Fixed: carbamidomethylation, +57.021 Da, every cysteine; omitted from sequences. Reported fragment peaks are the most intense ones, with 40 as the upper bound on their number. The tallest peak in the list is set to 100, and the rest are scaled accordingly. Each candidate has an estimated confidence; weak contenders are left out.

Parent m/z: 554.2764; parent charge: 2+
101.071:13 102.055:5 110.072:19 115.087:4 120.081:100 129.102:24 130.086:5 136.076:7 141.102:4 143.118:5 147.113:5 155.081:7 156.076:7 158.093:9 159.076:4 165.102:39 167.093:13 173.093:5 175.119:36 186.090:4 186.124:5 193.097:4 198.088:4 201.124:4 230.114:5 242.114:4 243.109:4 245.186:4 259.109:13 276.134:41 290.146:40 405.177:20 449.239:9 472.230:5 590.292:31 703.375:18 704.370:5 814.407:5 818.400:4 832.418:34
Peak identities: 101.071 [imm Q], 102.055 [imm E], 120.081 [imm F], 158.093 [y1-17], 175.119 [y1], 186.124 [internal GK], 259.109 [b2-17], 276.134 [b2], 290.146 [y2], 405.177 [b3], 472.230 [y8-17^2], 590.292 [y5], 703.375 [b6], 814.407 [y7-18], 818.400 [b7], 832.418 [y7]
Top candidate: FQEIGKDDR
Probability correct: 99%
Close rivals: -
PTMs: none; Calculated mass: 1106.5356 Da; Matched intensity: 66%; From protein: Serpin B12 (SERPINB12, Q96P63); Organism: Homo sapiens; Observed mass: 1106.538 Da; Cleavage: one end was not made by the enzyme; Order taken from the database: F1-Q2, G5-K6

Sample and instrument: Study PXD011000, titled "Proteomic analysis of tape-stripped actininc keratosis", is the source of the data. The sample was obtained from Homo sapiens. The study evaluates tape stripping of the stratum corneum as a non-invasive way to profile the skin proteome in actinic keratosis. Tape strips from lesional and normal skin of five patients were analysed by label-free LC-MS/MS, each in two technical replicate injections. Recorded for this sample: material: skin stratum corneum (tape strip); clinical group: normal skin. Proteolysis: trypsin. The measurements used Q Exactive as the mass spectrometer and HCD for fragmentation.